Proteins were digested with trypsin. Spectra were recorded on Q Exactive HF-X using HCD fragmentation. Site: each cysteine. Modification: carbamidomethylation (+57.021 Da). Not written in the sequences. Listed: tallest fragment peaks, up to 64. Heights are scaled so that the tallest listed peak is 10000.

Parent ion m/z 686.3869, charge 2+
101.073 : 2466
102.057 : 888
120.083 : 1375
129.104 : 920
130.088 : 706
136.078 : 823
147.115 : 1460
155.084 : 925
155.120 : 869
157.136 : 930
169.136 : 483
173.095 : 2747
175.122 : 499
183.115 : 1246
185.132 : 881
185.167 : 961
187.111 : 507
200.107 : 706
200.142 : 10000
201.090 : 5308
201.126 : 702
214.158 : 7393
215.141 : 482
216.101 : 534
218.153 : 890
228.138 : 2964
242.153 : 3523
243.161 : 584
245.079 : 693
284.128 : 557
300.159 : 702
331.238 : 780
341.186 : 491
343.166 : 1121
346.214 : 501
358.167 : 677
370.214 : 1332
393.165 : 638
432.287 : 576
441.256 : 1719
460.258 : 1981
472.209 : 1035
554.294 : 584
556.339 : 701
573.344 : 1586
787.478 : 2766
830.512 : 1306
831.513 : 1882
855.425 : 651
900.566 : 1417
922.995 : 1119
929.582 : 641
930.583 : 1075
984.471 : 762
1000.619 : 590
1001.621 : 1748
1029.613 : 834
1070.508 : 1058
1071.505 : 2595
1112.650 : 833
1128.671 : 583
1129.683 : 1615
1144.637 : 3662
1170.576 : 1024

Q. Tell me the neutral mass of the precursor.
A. 1370.759 Da, found by subtracting 1.00728 from the m/z and multiplying the difference by 2.

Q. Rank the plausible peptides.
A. {"NIDELTLLNQAK": 0.99}

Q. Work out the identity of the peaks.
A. immonium Q = 101.073, immonium E = 102.057, y(1)-H2O = 129.104, y(1)-NH3 = 130.088, y(1) = 147.115, a(2) = 200.142, y(2)-NH3 = 201.126, y(2) = 218.153, b(2) = 228.138, b(3) = 343.166, y(3) = 346.214, int IDE = 358.167, y(4) = 460.258, b(4) = 472.209, y(5) = 573.344, y(7) = 787.478, y(8) = 900.566, y(9) = 1029.613, y(10) = 1144.637

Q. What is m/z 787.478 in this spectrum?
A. It is y(7) at m/z 787.478: the last 7 residues (TLLNQAK), charge 1+.

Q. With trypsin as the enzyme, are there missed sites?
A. No, none.